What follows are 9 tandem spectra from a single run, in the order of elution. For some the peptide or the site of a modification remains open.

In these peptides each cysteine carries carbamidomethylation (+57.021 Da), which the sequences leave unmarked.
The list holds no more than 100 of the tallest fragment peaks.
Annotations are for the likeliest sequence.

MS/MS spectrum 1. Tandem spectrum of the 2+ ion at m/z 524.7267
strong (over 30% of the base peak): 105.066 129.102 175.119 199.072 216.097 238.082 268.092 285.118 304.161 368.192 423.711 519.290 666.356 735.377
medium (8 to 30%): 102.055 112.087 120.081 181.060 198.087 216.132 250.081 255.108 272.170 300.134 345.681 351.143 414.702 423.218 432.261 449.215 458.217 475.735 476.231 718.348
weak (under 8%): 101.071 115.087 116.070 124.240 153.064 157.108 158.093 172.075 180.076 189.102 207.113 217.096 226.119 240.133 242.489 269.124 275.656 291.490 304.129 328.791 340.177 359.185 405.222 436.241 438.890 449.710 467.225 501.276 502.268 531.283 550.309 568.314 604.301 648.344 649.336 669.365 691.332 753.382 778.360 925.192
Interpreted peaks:
y1 175.119
y5 666.356
y6-H3PO4 735.377
y4 519.290
y6-H3PO4(2+) 368.192
b2 216.097
b3-H3PO4 285.118
y2 304.161
b2-NH3 199.072
y3 432.261
immonium F 120.081
immonium R-NH3 112.087
immonium E 102.055
precursor-H3PO4(2+) 475.735
b2-H2O 198.087
internal-SK 216.132
y5-NH3 649.336
y5-H2O 648.344
immonium Q 101.071
y4-H2O 501.276
y1-H2O 157.108
y1-NH3 158.093
Proposed sequence: SQS(ph)FSKER
Estimated confidence: firm
Other possibilities: none in contention

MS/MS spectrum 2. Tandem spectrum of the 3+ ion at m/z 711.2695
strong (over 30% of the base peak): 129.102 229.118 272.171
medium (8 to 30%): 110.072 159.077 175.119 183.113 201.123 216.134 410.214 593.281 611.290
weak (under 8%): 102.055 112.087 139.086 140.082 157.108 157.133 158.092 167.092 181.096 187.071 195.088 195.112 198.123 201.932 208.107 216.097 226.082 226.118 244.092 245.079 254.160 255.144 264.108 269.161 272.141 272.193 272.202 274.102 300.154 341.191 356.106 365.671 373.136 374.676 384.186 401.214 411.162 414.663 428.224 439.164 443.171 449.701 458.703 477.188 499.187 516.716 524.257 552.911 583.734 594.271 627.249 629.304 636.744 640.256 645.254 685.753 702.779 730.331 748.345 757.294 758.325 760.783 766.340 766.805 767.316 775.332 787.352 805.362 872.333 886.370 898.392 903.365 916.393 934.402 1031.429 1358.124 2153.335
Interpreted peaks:
y2 272.171
b2 229.118
y1 175.119
immonium H 110.072
internal-SK 216.134
a2 201.123
internal-AS 159.077
y2-NH3 255.144
internal-DA 187.071
b3 300.154
internal-NE 244.092
y3-H3PO4 341.191
y1-NH3 158.092
internal-SK-H2O 198.123
y2-H2O 254.160
internal-GH 195.088
internal-DAS 274.102
internal-ED 245.079
immonium R-NH3 112.087
internal-GH-CO 167.092
y16-H3PO4(2+) 903.365
y3 439.164
y1-H2O 157.108
y4-H3PO4 428.224
internal-NE-H2O 226.082
internal-NE-CO 216.097
internal-NEE 373.136
immonium E 102.055
internal-ASKN 401.214
Proposed sequence: IDASKNEEDEGHS(ph)NSS(ph)PR
Estimated confidence: tentative
Other possibilities: IDAS(ph)KNEEDEGHSNSS(ph)PR (speculative)
Positional isomers that this scan does not fully resolve.

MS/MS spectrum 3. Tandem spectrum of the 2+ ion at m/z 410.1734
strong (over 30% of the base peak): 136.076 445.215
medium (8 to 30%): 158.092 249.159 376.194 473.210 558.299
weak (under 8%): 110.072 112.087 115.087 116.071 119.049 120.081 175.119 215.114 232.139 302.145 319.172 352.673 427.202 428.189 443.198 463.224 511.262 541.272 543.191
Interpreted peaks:
immonium Y 136.076
y5-H3PO4 445.215
y6-H3PO4 558.299
a2 249.159
y4 376.194
y1-NH3 158.092
y1 175.119
y2-NH3 215.114
immonium R-NH3 112.087
y2 232.139
y3 319.172
y3-NH3 302.145
y5 543.191
Proposed sequence: YLS(ph)GSGR
Estimated confidence: firm
Other possibilities: none in contention

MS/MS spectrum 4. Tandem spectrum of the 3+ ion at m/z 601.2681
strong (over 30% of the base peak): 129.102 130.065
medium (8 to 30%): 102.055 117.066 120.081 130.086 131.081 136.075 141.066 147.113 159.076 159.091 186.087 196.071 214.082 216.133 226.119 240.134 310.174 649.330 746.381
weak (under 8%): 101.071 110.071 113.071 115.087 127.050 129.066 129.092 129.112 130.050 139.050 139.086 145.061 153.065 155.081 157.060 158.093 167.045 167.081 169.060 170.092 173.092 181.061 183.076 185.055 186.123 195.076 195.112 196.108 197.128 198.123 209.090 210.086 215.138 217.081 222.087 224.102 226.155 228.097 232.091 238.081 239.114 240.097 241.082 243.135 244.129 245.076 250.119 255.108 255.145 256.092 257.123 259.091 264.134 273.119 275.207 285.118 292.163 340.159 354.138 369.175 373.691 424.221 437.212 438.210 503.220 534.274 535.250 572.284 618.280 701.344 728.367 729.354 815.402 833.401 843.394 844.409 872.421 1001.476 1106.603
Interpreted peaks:
y1-H2O 129.102
y6 746.381
b3-H2O 214.082
y5 649.330
y1-NH3 130.086
y1 147.113
immonium Y 136.075
immonium W 159.091
y2 310.174
a2 117.066
y3 424.221
b2 145.061
internal-SAN 273.119
y8-H3PO4 1001.476
b2-H2O 127.050
internal-PQN 340.159
internal-SAN-H2O 255.108
y7-H3PO4 815.402
internal-PPQN 437.212
internal-ANA 257.123
b4-H2O 285.118
y4-NH3 535.250
y12-H3PO4(2+) 701.344
y6-NH3 729.354
internal-PQNY 503.220
b3 232.091
y2-H2O 292.163
y6(2+) 373.691
immonium Q 101.071
Proposed sequence: GSSANASKWS(ph)PPQNYK
Estimated confidence: good
Other possibilities: none in contention

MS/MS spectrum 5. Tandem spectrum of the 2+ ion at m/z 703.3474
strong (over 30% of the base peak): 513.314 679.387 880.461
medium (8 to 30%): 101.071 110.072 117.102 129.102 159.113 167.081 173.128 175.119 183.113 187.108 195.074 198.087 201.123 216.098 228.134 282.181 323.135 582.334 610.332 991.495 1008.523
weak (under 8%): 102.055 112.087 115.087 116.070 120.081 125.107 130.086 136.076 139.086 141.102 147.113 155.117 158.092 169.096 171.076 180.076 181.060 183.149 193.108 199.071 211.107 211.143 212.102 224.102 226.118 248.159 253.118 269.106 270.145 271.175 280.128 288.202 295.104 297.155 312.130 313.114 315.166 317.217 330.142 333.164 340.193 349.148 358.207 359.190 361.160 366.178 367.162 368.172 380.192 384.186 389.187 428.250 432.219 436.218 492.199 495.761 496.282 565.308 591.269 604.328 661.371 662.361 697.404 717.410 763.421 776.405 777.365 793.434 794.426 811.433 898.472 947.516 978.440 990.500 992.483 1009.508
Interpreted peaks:
y6-H3PO4 679.387
y4 513.314
y8-H3PO4 880.461
y1 175.119
b2 201.123
internal-VQ 228.134
internal-SV-CO 159.113
immonium Q 101.071
b3-H2O 282.181
a2 173.128
internal-SV 187.108
b2-H2O 183.113
y9-H3PO4 1008.523
internal-QS-H2O 198.087
y5-H3PO4 582.334
internal-QS 216.098
internal-QSN-H2O 312.130
internal-SVQ 315.166
y2 288.202
y7-H3PO4 793.434
internal-SVQ-H2O 297.155
internal-PQ 226.118
y6(2+) 389.187
y2-NH3 271.175
y6 777.365
y1-NH3 158.092
internal-SV-H2O 169.096
internal-NP 212.102
immonium R-NH3 112.087
b4 428.250
y8 978.440
internal-QSN 330.142
Proposed sequence: LSVQSNPS(ph)PQLR
Estimated confidence: firm
Other possibilities: none in contention

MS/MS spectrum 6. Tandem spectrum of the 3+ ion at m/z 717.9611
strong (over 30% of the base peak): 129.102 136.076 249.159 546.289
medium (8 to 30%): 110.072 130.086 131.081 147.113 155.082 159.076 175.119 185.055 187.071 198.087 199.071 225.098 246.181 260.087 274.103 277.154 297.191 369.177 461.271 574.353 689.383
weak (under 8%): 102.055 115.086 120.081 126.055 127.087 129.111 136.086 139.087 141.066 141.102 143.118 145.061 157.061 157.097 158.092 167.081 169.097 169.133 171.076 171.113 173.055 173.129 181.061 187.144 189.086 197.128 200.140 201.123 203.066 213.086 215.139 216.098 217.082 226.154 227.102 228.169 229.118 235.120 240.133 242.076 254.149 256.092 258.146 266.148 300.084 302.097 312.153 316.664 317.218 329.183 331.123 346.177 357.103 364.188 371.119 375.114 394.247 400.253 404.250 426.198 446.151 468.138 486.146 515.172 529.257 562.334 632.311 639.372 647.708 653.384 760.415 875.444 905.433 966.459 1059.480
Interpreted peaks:
immonium Y 136.076
a2 249.159
y1-H2O 129.102
y1 147.113
y5 461.271
b2 277.154
y1-NH3 130.086
y2 246.181
y6 574.353
y7 689.383
internal-GSA-H2O 198.087
internal-DSG 260.087
internal-SAD 274.103
y4 404.250
y3 317.218
y8 760.415
internal-SAD-H2O 256.092
internal-GSA 216.098
b3-H2O 346.177
internal-LGS-H2O 240.133
internal-DSGD 375.114
b3 364.188
y9 875.444
internal-LGS 258.146
internal-LGSA 329.183
internal-ADSG 331.123
internal-DAD 302.097
y2-H2O 228.169
internal-DSG-H2O 242.076
Proposed sequence: YLSADSGDADDS(ph)DADLGSAVK
Estimated confidence: fair
Other possibilities: YLSADS(ph)GDADDSDADLGSAVK (speculative)
Positional isomers that this scan does not fully resolve.

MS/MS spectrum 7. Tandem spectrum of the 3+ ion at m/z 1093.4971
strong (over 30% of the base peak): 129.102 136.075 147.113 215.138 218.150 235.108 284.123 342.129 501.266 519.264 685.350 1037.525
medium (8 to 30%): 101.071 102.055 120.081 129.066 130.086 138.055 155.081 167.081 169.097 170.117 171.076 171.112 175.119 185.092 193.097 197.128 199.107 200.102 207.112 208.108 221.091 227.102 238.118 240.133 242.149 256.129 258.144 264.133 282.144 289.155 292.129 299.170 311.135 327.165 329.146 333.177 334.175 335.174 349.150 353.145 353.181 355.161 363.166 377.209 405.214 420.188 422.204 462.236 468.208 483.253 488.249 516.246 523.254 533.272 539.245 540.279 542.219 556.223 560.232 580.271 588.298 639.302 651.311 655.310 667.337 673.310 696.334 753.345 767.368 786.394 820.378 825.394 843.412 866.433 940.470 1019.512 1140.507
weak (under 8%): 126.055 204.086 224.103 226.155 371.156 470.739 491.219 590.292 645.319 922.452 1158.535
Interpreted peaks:
y7 685.350
y5 501.266
y1-H2O 129.102
y2 218.150
immonium Y 136.075
y11(2+) 519.264
y11 1037.525
internal-PAD 284.123
b2 235.108
y1 147.113
y10 940.470
internal-PPGT 353.181
y3 333.177
b7 767.368
internal-GYQA 420.188
y1-NH3 130.086
internal-YQ 292.129
internal-TP 199.107
a2 207.112
y9 843.412
y7-H2O(2+) 334.175
internal-GYQ 349.150
internal-PADA 355.161
y6 588.298
b4 405.214
internal-PSPAD 468.208
y11-H2O 1019.512
internal-LGYQ 462.236
internal-PS-H2O 167.081
internal-PS 185.092
b6 696.334
internal-VP 197.128
internal-YQ-CO 264.133
internal-GY-CO 193.097
immonium Q 101.071
internal-YQA 363.166
internal-GY 221.091
internal-PGT-H2O 238.118
y7-H2O 667.337
internal-LG 171.112
internal-GSL-H2O 240.133
b8 866.433
internal-GSL 258.144
internal-PSPADA 539.245
internal-QAV 299.170
internal-PGT 256.129
y5-H2O 483.253
internal-SPP 282.144
internal-QA 200.102
internal-PG 155.081
internal-PSGS 329.146
y8 786.394
internal-PA 169.097
y10-H2O 922.452
internal-SPAD 371.156
y10(2+) 470.739
Proposed sequence: AYLGYQAVPSGSSGSLSTSSS(ph)SSPPGTPSPADAK
Estimated confidence: speculative
Other possibilities: AYLGYQAVPSGSSGSLSTSSSSS(ph)PPGTPSPADAK (speculative); AYLGYQAVPS(ph)GSSGSLSTSSSSSPPGTPSPADAK (speculative); AYLGYQAVPSGSSGSLSTSS(ph)SSSPPGTPSPADAK (speculative)
Positional isomers that this scan does not fully resolve.

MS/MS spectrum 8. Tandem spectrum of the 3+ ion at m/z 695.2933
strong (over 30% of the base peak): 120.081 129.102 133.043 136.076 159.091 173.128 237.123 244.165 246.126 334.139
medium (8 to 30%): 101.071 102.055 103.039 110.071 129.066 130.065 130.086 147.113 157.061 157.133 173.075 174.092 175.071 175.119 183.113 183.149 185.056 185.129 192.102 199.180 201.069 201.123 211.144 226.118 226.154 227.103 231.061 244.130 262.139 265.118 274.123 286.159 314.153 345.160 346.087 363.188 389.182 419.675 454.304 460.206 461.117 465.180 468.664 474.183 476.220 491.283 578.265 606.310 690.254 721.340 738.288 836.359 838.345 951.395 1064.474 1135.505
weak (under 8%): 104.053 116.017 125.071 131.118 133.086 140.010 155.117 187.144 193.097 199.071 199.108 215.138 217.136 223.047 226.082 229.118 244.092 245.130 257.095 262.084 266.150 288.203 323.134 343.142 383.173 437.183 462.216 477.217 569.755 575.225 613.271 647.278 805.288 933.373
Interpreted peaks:
a2 237.123
y1-H2O 129.102
immonium Y 136.076
b3-H3PO4 334.139
immonium C(cam) 133.043
y8 951.395
y1 147.113
internal-CLA 345.160
y3 363.188
y1-NH3 130.086
b4-H3PO4 465.180
y4 491.283
internal-DDDK 474.183
y2-H2O 244.130
b2 265.118
y5 606.310
y9 1064.474
y2 262.139
b5-H3PO4 578.265
y7 836.359
internal-DDDD 461.117
internal-DDD 346.087
y6 721.340
internal-DDKT 460.206
y10 1135.505
b6-H3PO4 738.288
immonium M 104.053
y8-H2O 933.373
Proposed sequence: TYS(ph)MICLAIDDDDKTDK
Estimated confidence: firm
Other possibilities: none in contention

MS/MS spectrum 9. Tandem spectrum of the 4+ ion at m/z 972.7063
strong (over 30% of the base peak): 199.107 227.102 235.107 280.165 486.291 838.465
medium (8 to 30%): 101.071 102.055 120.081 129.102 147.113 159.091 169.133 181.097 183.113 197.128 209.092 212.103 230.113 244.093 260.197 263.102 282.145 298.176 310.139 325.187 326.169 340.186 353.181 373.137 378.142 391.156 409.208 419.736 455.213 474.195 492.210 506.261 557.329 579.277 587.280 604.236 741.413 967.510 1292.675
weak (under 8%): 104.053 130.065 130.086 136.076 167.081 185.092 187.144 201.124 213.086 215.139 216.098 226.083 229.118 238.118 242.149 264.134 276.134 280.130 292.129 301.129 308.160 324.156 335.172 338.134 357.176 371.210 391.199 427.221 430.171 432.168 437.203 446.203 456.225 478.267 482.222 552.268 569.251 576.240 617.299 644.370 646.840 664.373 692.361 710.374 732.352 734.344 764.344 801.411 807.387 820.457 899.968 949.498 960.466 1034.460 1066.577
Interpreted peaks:
y8 838.465
y4 486.291
a2 235.107
internal-EPV 326.169
y8(2+) 419.736
y2 260.197
y7 741.413
internal-PVT(ph) 378.142
internal-EEPV 455.213
b4-H2O 474.195
internal-PPSA 353.181
immonium Q 101.071
b2 263.102
immonium F 120.081
internal-PVT(ph)PE 604.236
y12 1292.675
internal-PEL 340.186
internal-PPSAPE 579.277
y1-H2O 129.102
b4 492.210
immonium W 159.091
y1 147.113
y9 967.510
y5 557.329
internal-PPS 282.145
immonium E 102.055
internal-NEE 373.137
b5-H2O 587.280
y12(2+) 646.840
y7(2+) 371.210
y10 1066.577
b8 1034.460
internal-EPV-H2O 308.160
y9-H2O 949.498
internal-PEPEV 552.268
internal-ENW 430.171
immonium M 104.053
y8-H2O 820.457
internal-PSAPE 482.222
internal-PPS-H2O 264.134
y1-NH3 130.086
internal-NWM 432.168
internal-LEN 357.176
y15-H3PO4(2+) 801.411
internal-PEP 324.156
Proposed sequence: DFQTLENWMLQTLNEEPVT(ph)PEPEVEPPSAPELK
Estimated confidence: good
Other possibilities: DFQTLENWMLQT(ph)LNEEPVTPEPEVEPPSAPELK (speculative)
Positional isomers that this scan does not fully resolve.

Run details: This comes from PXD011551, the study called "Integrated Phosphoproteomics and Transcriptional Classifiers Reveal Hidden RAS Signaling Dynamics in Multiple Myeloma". The specimen is from Homo sapiens. The proteins were cleaved with trypsin. The measurements used Q Exactive Plus as the mass spectrometer and HCD for fragmentation.